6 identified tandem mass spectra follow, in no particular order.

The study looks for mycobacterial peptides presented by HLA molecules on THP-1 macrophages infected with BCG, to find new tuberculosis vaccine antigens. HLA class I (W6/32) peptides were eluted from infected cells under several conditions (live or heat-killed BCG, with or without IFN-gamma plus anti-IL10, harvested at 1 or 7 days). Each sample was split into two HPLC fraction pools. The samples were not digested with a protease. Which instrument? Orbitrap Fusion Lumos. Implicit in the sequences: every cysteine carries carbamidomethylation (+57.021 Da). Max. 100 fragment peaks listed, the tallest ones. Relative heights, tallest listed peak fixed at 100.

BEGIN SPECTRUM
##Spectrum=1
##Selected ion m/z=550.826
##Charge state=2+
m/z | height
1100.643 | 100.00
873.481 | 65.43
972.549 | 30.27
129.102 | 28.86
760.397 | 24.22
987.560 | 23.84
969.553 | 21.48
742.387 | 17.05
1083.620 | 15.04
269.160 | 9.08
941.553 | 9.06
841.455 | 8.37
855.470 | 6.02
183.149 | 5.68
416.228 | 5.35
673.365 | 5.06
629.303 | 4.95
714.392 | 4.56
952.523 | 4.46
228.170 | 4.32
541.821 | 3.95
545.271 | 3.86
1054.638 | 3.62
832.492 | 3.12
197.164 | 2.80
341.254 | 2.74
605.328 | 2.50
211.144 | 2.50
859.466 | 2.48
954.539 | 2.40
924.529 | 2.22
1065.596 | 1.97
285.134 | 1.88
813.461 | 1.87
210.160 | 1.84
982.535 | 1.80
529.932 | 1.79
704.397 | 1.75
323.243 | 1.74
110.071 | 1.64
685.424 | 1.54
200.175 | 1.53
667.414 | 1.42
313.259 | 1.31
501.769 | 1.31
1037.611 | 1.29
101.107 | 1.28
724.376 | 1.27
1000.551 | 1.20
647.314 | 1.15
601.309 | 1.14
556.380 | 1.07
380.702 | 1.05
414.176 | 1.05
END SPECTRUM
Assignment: KVLSKEFHL
Confidence: firm
What each peak is: {"101.11": "a1", "110.07": "immonium H", "200.18": "a2", "210.16": "b2-H2O", "211.14": "b2-NH3", "228.17": "b2", "269.16": "y2", "285.13": "int(FH)", "313.26": "a3", "323.24": "b3-H2O", "341.25": "b3", "380.70": "y6++", "414.18": "int(EFH)", "416.23": "y3", "541.82": "prec-H2O++", "545.27": "y4", "556.38": "b5", "667.41": "b6-H2O", "673.37": "y5", "685.42": "b6", "742.39": "y6-H2O", "760.40": "y6", "832.49": "b7", "855.47": "y7-H2O", "873.48": "y7", "941.55": "a8", "952.52": "b8-NH3", "954.54": "y8-H2O", "969.55": "b8", "972.55": "y8", "1100.64": "prec"}

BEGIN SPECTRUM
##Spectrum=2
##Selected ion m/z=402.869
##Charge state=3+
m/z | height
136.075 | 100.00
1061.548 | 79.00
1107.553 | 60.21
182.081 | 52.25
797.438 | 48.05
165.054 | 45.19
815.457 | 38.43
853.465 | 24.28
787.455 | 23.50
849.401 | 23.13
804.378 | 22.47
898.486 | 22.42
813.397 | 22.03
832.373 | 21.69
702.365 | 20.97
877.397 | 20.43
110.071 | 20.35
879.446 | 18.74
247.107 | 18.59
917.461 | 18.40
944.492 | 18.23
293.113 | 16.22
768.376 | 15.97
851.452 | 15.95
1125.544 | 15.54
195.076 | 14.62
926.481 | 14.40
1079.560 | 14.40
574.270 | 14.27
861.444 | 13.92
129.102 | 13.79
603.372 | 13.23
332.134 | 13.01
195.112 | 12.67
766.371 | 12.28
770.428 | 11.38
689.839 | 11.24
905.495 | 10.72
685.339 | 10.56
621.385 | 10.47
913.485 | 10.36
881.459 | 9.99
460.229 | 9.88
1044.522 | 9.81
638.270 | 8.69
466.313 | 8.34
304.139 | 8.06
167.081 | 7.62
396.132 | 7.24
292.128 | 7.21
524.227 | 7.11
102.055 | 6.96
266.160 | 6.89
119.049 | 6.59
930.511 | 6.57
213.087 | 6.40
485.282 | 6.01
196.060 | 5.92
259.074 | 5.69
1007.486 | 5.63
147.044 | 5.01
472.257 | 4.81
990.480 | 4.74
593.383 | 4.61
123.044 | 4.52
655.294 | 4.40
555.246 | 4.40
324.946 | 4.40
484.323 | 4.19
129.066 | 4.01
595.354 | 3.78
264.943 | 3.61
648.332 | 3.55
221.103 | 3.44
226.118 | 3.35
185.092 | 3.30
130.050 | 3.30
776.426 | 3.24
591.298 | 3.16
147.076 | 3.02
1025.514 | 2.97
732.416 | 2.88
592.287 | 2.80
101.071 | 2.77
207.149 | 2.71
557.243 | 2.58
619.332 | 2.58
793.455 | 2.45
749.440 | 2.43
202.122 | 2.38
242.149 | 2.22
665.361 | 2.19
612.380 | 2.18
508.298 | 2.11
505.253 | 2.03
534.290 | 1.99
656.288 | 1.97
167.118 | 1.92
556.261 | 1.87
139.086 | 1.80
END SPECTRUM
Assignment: EM(+15.99)HKNKLQY
Confidence: firm
What each peak is: {"101.07": "immonium Q", "102.06": "a1", "110.07": "immonium H", "136.08": "immonium Y", "182.08": "y1", "213.09": "b2-CH4SO", "259.07": "b2-H2O", "292.13": "y2-H2O", "293.11": "y2-NH3", "396.13": "b3-H2O", "484.32": "int(KNKL)", "508.30": "int(HKNK)", "524.23": "b4-H2O", "534.29": "y4-NH3", "592.29": "b5-CH4SO", "638.27": "b5-H2O", "648.33": "y5-NH3", "656.29": "b5", "665.36": "y5", "766.37": "b6-H2O", "776.43": "y6-NH3", "793.46": "y6", "879.45": "b7-H2O", "913.49": "y7-NH3", "930.51": "y7", "1025.51": "b8"}

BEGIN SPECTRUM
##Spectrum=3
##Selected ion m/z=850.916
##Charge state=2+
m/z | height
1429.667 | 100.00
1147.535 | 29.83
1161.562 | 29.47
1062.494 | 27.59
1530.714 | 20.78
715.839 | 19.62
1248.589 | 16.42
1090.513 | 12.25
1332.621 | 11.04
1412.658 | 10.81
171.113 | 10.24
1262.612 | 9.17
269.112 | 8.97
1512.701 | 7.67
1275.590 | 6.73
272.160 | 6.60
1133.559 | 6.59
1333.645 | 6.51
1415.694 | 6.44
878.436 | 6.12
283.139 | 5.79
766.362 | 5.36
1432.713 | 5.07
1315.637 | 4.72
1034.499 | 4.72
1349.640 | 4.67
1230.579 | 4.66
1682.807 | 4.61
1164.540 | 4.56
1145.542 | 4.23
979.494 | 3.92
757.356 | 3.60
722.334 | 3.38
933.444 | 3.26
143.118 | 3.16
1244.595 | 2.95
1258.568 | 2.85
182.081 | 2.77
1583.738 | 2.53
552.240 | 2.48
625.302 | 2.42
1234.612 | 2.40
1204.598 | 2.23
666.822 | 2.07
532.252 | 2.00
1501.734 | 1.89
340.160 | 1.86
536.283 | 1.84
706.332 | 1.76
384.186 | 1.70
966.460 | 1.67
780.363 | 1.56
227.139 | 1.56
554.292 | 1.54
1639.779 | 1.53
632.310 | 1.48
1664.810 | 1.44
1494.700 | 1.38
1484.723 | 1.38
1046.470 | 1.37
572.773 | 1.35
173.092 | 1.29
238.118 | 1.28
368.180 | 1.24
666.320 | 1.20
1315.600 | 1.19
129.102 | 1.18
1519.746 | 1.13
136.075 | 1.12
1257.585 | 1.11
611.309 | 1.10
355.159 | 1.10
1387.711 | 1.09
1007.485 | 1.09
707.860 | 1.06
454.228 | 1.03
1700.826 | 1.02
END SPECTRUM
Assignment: VATPGQGPDRPQEVSY
Confidence: firm
What each peak is: {"136.08": "immonium Y", "143.12": "a2", "171.11": "b2", "173.09": "int(AT)", "182.08": "y1", "269.11": "y2", "272.16": "b3", "283.14": "int(PGQ)", "340.16": "int(PGQG)", "355.16": "int(PQE)", "368.18": "y3", "384.19": "int(TPGQ)", "454.23": "int(PQEV)", "536.28": "b6-H2O", "552.24": "int(PGQGPD)", "554.29": "b6", "611.31": "b7", "706.33": "y13-H2O++", "707.86": "b14-H2O++", "722.33": "y6", "878.44": "y7", "979.49": "b10", "1090.51": "y9", "1147.54": "y10", "1204.60": "b12", "1257.59": "y11-H2O", "1258.57": "y11-NH3", "1275.59": "y11", "1315.60": "y12-NH3", "1315.64": "b13-H2O", "1332.62": "y12", "1333.65": "b13", "1415.69": "b14-NH3", "1429.67": "y13", "1432.71": "b14", "1501.73": "b15-H2O", "1512.70": "y14-H2O", "1519.75": "b15", "1530.71": "y14", "1583.74": "y15-H2O", "1700.83": "prec"}

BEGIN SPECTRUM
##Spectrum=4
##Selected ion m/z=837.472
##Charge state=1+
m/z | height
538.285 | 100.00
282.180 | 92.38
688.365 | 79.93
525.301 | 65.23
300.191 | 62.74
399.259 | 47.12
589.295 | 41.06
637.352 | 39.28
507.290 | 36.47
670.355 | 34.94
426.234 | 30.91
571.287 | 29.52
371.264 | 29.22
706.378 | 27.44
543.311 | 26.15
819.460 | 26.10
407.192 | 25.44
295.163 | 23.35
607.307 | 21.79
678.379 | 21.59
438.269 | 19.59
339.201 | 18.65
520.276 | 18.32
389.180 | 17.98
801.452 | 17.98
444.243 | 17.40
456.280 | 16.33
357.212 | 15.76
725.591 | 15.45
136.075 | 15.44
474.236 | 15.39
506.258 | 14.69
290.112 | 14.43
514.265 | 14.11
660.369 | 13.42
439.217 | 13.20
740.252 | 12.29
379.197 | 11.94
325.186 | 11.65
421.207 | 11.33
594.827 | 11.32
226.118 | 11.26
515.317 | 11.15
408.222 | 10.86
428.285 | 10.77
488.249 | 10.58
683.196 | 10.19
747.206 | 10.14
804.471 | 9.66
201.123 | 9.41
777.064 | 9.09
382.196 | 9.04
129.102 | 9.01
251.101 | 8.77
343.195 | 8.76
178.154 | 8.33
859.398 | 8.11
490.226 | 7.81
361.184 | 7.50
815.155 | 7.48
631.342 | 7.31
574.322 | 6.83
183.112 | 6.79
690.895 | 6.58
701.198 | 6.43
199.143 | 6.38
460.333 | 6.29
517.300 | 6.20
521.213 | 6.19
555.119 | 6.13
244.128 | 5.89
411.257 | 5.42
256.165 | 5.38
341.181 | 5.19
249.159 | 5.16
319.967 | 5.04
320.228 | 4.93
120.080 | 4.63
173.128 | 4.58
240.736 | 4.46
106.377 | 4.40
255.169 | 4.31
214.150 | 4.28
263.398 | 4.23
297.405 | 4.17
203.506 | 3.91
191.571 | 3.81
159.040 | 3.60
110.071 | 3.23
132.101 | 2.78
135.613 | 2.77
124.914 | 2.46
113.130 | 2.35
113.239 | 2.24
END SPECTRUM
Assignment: VTVVGSYL
Confidence: firm
What each peak is: {"132.10": "y1", "136.08": "immonium Y", "173.13": "a2", "199.14": "int(VV)", "201.12": "b2", "226.12": "int(VGS-H2O)", "244.13": "int(VGS)", "251.10": "int(SY)", "256.17": "int(VVG)", "295.16": "y2", "300.19": "b3", "343.20": "int(VVGS)", "357.21": "int(TVVG)", "371.26": "a4", "382.20": "y3", "399.26": "b4", "407.19": "int(VGSY)", "421.21": "y4-H2O", "428.29": "a5", "438.27": "b5-H2O", "439.22": "y4", "456.28": "b5", "515.32": "a6", "520.28": "y5-H2O", "525.30": "b6-H2O", "538.29": "y5", "543.31": "b6", "637.35": "y6", "678.38": "a7", "688.37": "b7-H2O", "706.38": "b7", "819.46": "prec-H2O"}

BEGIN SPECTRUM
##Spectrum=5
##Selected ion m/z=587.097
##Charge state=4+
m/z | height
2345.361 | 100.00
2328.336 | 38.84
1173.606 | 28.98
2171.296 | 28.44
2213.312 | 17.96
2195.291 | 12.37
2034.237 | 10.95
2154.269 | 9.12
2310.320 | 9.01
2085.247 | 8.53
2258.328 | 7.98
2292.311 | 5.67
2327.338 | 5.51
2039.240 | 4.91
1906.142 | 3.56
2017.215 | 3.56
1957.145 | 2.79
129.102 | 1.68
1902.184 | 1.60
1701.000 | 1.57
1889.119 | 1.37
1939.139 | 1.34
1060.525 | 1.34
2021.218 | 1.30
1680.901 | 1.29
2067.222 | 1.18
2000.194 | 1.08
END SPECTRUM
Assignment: SSHKTFRIKRFLAKKQKQN
Confidence: good
What each peak is: {"1701.00": "b14", "1889.12": "y15-NH3", "1906.14": "y15", "1939.14": "b16-H2O", "1957.15": "b16", "2017.22": "y16-NH3", "2034.24": "y16", "2067.22": "b17-H2O", "2085.25": "b17", "2154.27": "y17-NH3", "2171.30": "y17", "2195.29": "b18-H2O", "2213.31": "b18", "2258.33": "y18", "2345.36": "prec"}

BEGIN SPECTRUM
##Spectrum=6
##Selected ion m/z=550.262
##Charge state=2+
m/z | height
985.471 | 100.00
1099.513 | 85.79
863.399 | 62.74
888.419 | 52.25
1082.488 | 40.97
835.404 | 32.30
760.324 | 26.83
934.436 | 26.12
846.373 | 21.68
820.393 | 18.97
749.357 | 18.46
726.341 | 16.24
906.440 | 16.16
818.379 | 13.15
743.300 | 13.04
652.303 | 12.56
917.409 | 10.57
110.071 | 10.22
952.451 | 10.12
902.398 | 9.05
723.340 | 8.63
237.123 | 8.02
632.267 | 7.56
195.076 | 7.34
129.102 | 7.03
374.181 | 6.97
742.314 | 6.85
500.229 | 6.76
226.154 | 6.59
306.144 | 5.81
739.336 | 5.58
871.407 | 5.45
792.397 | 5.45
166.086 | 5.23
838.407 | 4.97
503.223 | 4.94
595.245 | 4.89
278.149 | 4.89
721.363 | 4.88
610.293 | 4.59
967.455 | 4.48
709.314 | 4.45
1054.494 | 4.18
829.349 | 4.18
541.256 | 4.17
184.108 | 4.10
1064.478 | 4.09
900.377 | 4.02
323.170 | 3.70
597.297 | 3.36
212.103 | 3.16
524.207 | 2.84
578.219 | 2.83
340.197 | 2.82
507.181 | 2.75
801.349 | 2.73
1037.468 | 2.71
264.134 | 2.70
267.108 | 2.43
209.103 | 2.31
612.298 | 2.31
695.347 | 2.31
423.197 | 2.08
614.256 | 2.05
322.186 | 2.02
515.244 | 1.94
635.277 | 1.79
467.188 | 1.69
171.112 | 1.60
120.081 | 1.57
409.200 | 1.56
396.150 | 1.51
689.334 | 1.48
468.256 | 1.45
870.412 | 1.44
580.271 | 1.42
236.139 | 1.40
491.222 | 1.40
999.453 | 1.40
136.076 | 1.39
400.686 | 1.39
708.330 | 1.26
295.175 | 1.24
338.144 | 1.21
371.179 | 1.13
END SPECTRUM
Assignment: NPKQEEHAF
Confidence: firm
What each peak is: {"110.07": "immonium H", "120.08": "immonium F", "166.09": "y1", "184.11": "a2", "195.08": "b2-NH3", "209.10": "int(HA)", "212.10": "b2", "226.15": "int(PK)", "237.12": "y2", "267.11": "int(EH)", "322.19": "b3-H2O", "323.17": "b3-NH3", "338.14": "int(EHA)", "340.20": "b3", "374.18": "y3", "396.15": "int(EEH)", "423.20": "b7-H2O++", "467.19": "int(EEHA)", "468.26": "b4", "503.22": "y4", "515.24": "int(KQEE)", "524.21": "int(QEEH)", "541.26": "prec-H2O++", "580.27": "b5-NH3", "597.30": "b5", "612.30": "int(PKQEE)", "614.26": "y5-H2O", "632.27": "y5", "708.33": "b6-H2O", "709.31": "b6-NH3", "726.34": "b6", "742.31": "y6-H2O", "743.30": "y6-NH3", "749.36": "int(PKQEEH)", "760.32": "y6", "835.40": "a7", "846.37": "b7-NH3", "863.40": "b7", "870.41": "y7-H2O", "888.42": "y7", "906.44": "a8", "917.41": "b8-NH3", "934.44": "b8", "967.46": "y8-H2O", "985.47": "y8", "1099.51": "prec"}